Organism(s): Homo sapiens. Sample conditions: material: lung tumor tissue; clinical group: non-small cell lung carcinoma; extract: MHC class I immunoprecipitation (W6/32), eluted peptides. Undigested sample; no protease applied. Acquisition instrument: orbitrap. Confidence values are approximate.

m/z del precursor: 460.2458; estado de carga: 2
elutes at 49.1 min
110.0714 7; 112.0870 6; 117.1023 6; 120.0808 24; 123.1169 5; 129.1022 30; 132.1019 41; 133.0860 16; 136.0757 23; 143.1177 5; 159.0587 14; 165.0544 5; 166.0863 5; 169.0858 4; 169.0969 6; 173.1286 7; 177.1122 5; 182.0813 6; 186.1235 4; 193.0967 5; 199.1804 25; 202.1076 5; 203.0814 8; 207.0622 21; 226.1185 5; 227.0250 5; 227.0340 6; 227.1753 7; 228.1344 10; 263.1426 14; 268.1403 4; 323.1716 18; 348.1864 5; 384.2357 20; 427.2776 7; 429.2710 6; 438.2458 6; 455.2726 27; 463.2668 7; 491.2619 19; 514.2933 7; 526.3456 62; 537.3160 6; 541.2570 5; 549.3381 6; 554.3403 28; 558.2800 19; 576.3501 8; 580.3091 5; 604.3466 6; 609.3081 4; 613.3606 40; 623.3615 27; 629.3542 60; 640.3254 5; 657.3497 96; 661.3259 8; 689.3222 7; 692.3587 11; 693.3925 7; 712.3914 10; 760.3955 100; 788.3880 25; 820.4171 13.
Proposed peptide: VQRAVCML 0.99
Calculated mass: 918.4779 Da
Precursor mass error: -1.0 ppm
Share of listed intensity explained: 53%
Cleavages seen: 7 of 7
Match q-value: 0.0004
Precursor neutral mass: 918.477 Da
Order not fixed by the main ion series: none
Annotated peaks:
110.0714 7 [?]; 112.0870 6 [immonium R-NH3]; 117.1023 6 [?]; 120.0808 24 [?]; 123.1169 5 [?]; 129.1022 30 [?]; 132.1019 41 [y1]; 133.0860 16 [?]; 136.0757 23 [?]; 143.1177 5 [?]; 159.0587 14 [?]; 165.0544 5 [?]; 166.0863 5 [?]; 169.0858 4 [?]; 169.0969 6 [?]; 173.1286 7 [?]; 177.1122 5 [?]; 182.0813 6 [?]; 186.1235 4 [?]; 193.0967 5 [?]; 199.1804 25 [?]; 202.1076 5 [?]; 203.0814 8 [?]; 207.0622 21 [?]; 226.1185 5 [?]; 227.0250 5 [?]; 227.0340 6 [?]; 227.1753 7 [?]; 228.1344 10 [b2]; 263.1426 14 [y2]; 268.1403 4 [?]; 323.1716 18 [?]; 348.1864 5 [?]; 384.2357 20 [b3]; 427.2776 7 [a4]; 429.2710 6 [?]; 438.2458 6 [b4-NH3]; 455.2726 27 [b4]; 463.2668 7 [?]; 491.2619 19 [?]; 514.2933 7 [?]; 526.3456 62 [a5]; 537.3160 6 [b5-NH3]; 541.2570 5 [?]; 549.3381 6 [?]; 554.3403 28 [b5]; 558.2800 19 [?]; 576.3501 8 [?]; 580.3091 5 [?]; 604.3466 6 [?]; 609.3081 4 [?]; 613.3606 40 [?]; 623.3615 27 [?]; 629.3542 60 [a6]; 640.3254 5 [b6-NH3]; 657.3497 96 [b6]; 661.3259 8 [?]; 689.3222 7 [?]; 692.3587 11 [y6]; 693.3925 7 [?]; 712.3914 10 [?]; 760.3955 100 [a7]; 788.3880 25 [b7]; 820.4171 13 [y7].